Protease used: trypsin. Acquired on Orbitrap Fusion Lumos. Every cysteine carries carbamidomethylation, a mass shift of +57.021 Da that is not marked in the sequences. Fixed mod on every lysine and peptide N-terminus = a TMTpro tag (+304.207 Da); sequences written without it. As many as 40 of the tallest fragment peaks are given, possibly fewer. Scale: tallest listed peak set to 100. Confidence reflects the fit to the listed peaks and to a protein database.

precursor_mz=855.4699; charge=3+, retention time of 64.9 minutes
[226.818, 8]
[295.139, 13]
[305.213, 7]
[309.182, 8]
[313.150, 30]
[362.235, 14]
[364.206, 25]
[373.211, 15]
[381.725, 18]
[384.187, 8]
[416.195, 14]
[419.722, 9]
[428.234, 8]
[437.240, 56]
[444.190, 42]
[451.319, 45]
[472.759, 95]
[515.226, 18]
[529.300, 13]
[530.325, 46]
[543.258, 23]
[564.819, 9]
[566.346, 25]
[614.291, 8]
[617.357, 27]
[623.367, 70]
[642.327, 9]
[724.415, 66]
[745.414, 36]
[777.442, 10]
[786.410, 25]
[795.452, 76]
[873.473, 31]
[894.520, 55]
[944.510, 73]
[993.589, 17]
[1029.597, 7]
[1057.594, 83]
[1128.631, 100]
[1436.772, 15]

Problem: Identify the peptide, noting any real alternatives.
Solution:
1) GPASQQAIAPTNMVVATGDK	very high, 99%

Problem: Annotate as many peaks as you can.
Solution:
m/z 451.319: y1
m/z 566.346: y2
m/z 623.367: y3
m/z 724.415: y4
m/z 795.452: y5
m/z 894.520: y6
m/z 993.589: y7
m/z 1436.772: y11
m/z 362.235: b1
m/z 530.325: b3
m/z 617.357: b4
m/z 745.414: b5
m/z 873.473: b6
m/z 944.510: b7
m/z 1057.594: b8
m/z 1128.631: b9
m/z 777.442: y5-H2O
m/z 1029.597: a8
m/z 295.139: int PTN-H2O
m/z 313.150: int PTN
m/z 384.187: int PASQ
m/z 444.190: int PTNM
m/z 543.258: int PTNMV
m/z 642.327: int PTNMVV
m/z 305.213: tag ion

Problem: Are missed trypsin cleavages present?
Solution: None present.

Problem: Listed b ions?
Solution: b1, b3, b4, b5, b6, b7, b8 and b9.

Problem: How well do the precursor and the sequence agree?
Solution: The calculated value is m/z 855.4714, and the resulting error is -1.8 ppm.